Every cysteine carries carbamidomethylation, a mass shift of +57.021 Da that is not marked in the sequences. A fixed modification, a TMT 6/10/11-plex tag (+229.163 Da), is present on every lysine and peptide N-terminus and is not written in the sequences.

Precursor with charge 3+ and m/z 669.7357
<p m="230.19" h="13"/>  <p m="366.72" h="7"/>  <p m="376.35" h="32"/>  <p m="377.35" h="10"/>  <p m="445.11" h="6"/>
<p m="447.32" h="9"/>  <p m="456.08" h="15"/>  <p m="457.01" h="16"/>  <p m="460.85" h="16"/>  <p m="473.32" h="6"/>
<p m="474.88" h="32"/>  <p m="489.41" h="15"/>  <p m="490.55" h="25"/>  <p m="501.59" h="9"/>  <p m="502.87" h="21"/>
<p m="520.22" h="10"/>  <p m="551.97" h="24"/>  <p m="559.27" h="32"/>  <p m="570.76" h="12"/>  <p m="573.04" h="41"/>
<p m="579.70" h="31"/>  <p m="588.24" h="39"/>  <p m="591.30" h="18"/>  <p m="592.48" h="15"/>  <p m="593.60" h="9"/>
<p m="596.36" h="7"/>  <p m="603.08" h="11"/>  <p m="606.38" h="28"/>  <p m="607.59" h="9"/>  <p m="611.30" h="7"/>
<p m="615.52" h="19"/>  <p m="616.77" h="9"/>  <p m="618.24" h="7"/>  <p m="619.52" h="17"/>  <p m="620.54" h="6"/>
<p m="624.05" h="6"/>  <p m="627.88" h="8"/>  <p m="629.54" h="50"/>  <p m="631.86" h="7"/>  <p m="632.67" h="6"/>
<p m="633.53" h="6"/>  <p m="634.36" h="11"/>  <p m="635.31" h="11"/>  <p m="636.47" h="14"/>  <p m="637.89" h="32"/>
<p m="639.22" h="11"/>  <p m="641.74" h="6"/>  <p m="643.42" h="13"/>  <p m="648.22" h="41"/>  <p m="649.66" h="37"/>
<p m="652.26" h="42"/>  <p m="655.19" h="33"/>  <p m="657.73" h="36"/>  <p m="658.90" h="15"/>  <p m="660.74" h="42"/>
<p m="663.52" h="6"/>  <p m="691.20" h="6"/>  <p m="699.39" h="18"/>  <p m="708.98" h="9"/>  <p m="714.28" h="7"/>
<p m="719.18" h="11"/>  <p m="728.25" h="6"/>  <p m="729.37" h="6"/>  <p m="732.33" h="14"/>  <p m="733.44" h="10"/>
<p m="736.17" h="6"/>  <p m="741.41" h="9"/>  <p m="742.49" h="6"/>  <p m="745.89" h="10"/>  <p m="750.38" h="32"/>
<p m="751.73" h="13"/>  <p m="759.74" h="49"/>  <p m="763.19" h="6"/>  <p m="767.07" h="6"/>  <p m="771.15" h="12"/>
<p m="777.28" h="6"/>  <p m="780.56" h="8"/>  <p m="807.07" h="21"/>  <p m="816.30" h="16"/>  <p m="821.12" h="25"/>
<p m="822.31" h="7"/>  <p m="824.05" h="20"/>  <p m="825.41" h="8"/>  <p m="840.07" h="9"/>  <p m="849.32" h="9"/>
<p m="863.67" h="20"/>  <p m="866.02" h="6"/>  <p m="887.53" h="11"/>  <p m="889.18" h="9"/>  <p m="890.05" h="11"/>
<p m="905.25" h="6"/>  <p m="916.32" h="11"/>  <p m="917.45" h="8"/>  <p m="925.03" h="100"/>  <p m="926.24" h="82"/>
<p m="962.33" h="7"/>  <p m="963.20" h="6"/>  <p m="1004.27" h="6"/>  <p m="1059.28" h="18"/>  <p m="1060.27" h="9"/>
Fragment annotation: 376.35 [y1 +K] | 489.41 [y2 +L] | 649.66 [y3 +C] | 750.38 [y4 +T] | 863.67 [y5 +I] | 708.98 [y8^2+ +KPV] | 759.74 [y9^2+ +T] | 824.05 [y10^2+ +E] | 490.55 [b2 +ME] | 591.30 [b3 +T] | 474.88 [b4^2+ +K] | 573.04 [b6^2+ +PV] | 629.54 [b7^2+ +I] | 377.35 [y1 isotope]
Putative IDs:
- METKPVITCLK, probability 99%
PTMs: only the fixed ones
Chemical formula: C81[13C]12H162N17[15N]3O23S2
Calculated mass: 2006.1877 Da
Error: -1.2 ppm
Explained intensity: 23%
Bonds covered: 9 of 10
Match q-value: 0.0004
Protein: Tetraspanin-7 (TSPAN7, P41732)
Species: Homo sapiens
Measured neutral mass: 2006.185 Da
Order not shown by the fragments: P5-V6

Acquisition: Organism(s): Homo sapiens. Conditions of this sample: run type: fraction series; material: hiPSC-derived pancreatic endocrine cells and adult pancreatic islets (mixed in TMT pool); extract: basic pH reversed-phase peptide fraction. Enzymatic digestion was performed using trypsin. Acquisition details: instrument Orbitrap Fusion, fragmentation CID. Fragment masses are of low resolution, good to about 0.5 m/z.